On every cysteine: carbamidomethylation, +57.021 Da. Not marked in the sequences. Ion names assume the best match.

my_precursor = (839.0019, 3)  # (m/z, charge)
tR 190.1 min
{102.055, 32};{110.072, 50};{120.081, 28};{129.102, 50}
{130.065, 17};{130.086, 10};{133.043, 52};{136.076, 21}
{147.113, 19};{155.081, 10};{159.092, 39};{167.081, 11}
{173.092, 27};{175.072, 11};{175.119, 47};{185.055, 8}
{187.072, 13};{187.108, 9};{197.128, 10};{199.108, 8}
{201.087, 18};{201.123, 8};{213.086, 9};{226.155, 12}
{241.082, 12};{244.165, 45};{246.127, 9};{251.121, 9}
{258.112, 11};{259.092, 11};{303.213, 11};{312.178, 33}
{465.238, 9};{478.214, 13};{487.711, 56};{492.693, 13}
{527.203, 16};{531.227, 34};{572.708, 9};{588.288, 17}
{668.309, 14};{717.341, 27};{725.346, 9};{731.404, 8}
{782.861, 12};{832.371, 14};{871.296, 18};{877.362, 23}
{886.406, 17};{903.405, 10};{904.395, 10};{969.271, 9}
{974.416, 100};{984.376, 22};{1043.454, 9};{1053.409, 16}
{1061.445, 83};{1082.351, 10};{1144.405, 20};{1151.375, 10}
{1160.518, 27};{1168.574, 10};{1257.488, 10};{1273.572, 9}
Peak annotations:
175.12 → y1+
312.18 → y2+
588.29 → y4+
877.36 → y6+
974.42 → y7+
487.71 → y7++
1061.45 → y8+
531.23 → y8++
1160.52 → y9+
969.27 → b8+
1082.35 → b9+
871.30 → b8-H3PO4+
984.38 → b9-H3PO4+
492.69 → b9-H3PO4++
1144.41 → b10-H3PO4+
572.71 → b10-H3PO4++
1257.49 → b11-H3PO4+
187.11 → int. VS
102.06 → Imm-E
110.07 → Imm-H
120.08 → Imm-F
133.04 → Imm-C(cam)
Candidates:
- S(ph)AS(ph)PHDVDLCLVSPCEFEHR, 0.99
Mods: phosphorylation on S1 and phosphorylation on S3
Chemical formula: C99H153N29O40P2S2
Theoretical neutral mass: 2513.9746 Da
Mass error: +3.7 ppm
Intensity explained: 53%
Protein: Microtubule-associated protein 1S (MAP1S, Q66K74)
Residues: 729-748
Measured neutral mass: 2513.984 Da
Order not shown by the fragments: S1-D8, C10-L11, C15-E16, F17-E18

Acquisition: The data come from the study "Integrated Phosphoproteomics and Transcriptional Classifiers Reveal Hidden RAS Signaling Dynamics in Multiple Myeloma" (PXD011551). Organism(s): Homo sapiens. Sample details: health: multiple myeloma; strain: AMO-1; extract: phosphopeptide enrichment (Fe3+-IMAC). Protein digestion was performed with trypsin. Setup: Q Exactive Plus, HCD.